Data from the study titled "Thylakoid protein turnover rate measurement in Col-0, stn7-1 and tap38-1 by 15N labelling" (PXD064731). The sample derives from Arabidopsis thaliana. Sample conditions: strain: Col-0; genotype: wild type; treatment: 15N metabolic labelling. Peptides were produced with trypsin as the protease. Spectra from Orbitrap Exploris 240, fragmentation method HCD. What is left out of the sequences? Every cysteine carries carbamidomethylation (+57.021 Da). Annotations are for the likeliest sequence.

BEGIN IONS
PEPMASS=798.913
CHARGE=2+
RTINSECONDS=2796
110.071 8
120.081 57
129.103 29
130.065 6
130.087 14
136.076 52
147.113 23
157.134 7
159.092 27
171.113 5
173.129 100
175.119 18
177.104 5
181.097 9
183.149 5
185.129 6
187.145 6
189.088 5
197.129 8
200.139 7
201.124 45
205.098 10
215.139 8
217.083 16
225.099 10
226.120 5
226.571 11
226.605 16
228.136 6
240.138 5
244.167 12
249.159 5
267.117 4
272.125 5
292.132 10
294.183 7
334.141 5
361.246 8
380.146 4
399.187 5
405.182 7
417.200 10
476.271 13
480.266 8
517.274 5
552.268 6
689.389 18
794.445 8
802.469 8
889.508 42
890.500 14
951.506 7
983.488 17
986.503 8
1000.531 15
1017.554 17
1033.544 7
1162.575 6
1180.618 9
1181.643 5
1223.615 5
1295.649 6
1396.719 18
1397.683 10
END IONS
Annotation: 147.113 y1, 361.246 y3, 476.271 y4, 689.389 y6, 802.469 y7, 889.508 y8, 1017.554 y9, 1180.618 y10, 1295.649 y11, 1396.719 y12, 201.124 b2, 417.200 b4, 129.103 y1-H2O, 130.087 y1-NH3, 1000.531 y9-NH3, 399.187 b4-H2O, 173.129 a2, 187.145 IT-CO internal, 189.088 TN(deam)-CO internal, 197.129 IT-H2O internal, 200.139 IN-CO internal, 215.139 IT internal, 217.083 TN(deam) internal, 228.136 IN internal, 292.132 YQ internal, 380.146 TN(deam)Y internal, 136.076 immonium Y
Likeliest peptide: SITN(deam)YQSINVDTLK
Estimated confidence: 0.99
Cleavages seen: 10 of 13
Precursor neutral mass: 1595.811 Da
Order not shown by the fragments: S1-I2, N9-V10, T12-L13